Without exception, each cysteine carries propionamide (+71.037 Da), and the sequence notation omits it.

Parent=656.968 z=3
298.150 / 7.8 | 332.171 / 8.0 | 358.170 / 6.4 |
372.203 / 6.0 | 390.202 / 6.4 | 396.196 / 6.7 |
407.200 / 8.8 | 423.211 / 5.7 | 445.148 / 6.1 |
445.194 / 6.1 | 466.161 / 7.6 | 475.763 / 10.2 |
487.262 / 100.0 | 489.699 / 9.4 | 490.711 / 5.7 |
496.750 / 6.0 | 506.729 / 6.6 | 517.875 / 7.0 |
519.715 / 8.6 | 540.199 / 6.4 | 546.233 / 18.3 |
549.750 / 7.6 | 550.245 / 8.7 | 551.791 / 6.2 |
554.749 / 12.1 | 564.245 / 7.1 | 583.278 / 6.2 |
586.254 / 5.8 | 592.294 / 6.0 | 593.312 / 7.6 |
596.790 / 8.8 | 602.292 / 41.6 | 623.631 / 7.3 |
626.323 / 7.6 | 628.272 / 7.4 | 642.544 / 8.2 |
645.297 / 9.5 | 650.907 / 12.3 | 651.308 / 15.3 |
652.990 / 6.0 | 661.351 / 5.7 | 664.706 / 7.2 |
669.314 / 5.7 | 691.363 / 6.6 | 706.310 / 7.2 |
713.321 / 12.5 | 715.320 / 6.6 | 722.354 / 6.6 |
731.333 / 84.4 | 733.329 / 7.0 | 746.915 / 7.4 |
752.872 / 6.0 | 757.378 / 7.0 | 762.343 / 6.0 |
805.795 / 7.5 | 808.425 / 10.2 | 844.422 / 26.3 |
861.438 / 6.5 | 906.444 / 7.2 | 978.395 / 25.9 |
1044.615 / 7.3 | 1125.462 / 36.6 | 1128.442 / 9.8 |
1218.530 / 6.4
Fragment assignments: y3 +SQR at 390.20 | y4 +P at 487.26 | y5 +D at 602.29 | y6 +E at 731.33 | y7 +L at 844.42 | b5 at 546.23 | b6 +V at 645.30 | b9 +SMD at 978.40 | b9 2+ at 489.70 | b10 +F at 1125.46 | y3-H2O at 372.20 | y6-H2O at 713.32
Assignment: SSSFHVSMDFLEDPSQR
Assignment confidence: secure
Modified residues: none | Molecular formula: C84H125N23O30S | Monoisotopic mass: 1967.8683 Da | Share of listed intensity explained: 49% | Backbone bonds with an ion: 8 of 16 | Taxon: Homo sapiens | Order not shown by the fragments: S1-H5, S7-D9, S15-R17

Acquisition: Taxonomy: Homo sapiens. Sample conditions: material: cerebral cortex; clinical group: Alzheimer disease; extract: sarkosyl-insoluble fraction. The peptides come from proteins digested with trypsin. Mass spectrometer used: timsTOF Pro.